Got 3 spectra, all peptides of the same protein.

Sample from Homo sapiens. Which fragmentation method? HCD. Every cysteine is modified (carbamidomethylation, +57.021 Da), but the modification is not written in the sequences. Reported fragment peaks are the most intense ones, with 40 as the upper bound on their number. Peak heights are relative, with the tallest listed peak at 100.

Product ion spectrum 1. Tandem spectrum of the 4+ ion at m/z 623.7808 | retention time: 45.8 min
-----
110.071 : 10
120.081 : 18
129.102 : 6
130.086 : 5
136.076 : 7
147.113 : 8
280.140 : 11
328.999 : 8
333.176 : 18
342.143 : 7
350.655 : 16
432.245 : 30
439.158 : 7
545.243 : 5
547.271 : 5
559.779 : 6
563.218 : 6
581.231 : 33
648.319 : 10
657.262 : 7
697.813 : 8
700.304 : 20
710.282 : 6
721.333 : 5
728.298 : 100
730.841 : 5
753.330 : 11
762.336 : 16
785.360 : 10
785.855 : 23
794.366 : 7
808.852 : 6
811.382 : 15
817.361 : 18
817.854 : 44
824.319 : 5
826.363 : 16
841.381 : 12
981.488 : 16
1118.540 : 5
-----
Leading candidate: AAHADDFIQEM[+15.9949]EHGIYTDVGEK
Confidence: 0.99
Fragment matches:
imm(H) 110.07
imm(F) 120.08
y1-H2O 129.10
y1-NH3 130.09
imm(Y) 136.08
y1 147.11
b3 280.14
y3 333.18
y4 432.25
int(HADD) 439.16
y5 547.27
y10^2 559.78
b6-H2O 563.22
b6 581.23
y6 648.32
y12^2 697.81
a7 700.30
b7-H2O 710.28
b7 728.30
y13-H2O^2 753.33
y13^2 762.34
y14-CH4SO^2 794.37
y7 811.38
y14-H2O^2 817.36
y14-NH3^2 817.85
y14^2 826.36
b8 841.38
y9 981.49
y10 1118.54

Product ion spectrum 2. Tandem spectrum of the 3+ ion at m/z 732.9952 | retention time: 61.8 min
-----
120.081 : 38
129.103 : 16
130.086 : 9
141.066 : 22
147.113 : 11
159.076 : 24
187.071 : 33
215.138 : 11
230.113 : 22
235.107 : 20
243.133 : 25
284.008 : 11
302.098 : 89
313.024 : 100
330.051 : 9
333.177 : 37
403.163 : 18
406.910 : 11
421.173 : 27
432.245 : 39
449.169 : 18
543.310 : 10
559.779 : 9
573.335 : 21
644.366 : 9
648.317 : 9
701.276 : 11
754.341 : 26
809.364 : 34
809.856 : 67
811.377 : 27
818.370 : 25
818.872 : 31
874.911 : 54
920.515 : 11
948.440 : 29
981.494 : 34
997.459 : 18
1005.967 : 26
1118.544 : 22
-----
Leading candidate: ADDFIQEMEHGIYTDVGEK
Confidence: 0.99
Fragment matches:
imm(F) 120.08
y1-H2O 129.10
y1-NH3 130.09
y1 147.11
a2 159.08
b2 187.07
b3 302.10
y3 333.18
a4 421.17
y4 432.25
b4 449.17
y10^2 559.78
y6 648.32
y13^2 754.34
y14-H2O^2 809.36
y14-NH3^2 809.86
y7 811.38
y14^2 818.37
y14^2 M+1 818.87
y15^2 874.91
y16^2 948.44
y9 981.49
y17-NH3^2 997.46
y17^2 1005.97
y10 1118.54

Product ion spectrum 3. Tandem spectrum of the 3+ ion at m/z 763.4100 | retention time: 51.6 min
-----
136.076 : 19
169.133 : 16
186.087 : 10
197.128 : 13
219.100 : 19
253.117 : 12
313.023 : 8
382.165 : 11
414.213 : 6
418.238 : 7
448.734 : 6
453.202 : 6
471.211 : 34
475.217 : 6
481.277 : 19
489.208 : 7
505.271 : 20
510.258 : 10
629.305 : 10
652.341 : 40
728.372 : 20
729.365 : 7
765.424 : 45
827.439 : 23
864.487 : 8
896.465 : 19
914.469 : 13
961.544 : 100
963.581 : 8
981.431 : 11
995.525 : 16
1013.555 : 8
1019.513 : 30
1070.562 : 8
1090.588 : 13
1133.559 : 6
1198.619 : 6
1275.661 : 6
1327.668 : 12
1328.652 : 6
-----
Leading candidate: YLHSQVVSVGQEPVLFSGSVR
Confidence: 0.90
Fragment matches:
imm(Y) 136.08
int(PV-CO) 169.13
int(GQ) 186.09
int(PV) 197.13
b3 414.21
y4 418.24
b8-H2O^2 448.73
y9^2 481.28
y5 505.27
b5 629.31
y6 652.34
b6 728.37
y7 765.42
b7 827.44
y8 864.49
b8-H2O 896.47
b8 914.47
y9 961.54
b9-H2O 995.53
b10 1070.56
y10 1090.59
b11 1198.62
y12 1275.66
b12 1327.67

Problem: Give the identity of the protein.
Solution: Antigen peptide transporter 2 (TAP2, Q03519).

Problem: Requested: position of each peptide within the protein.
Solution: YLHSQVVSVGQEPVLFSGSVR (541-561), AAHADDFIQEMEHGIYTDVGEK (582-603), ADDFIQEMEHGIYTDVGEK (585-603).

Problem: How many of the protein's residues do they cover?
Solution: 43 of 686 amino acid residues (6%).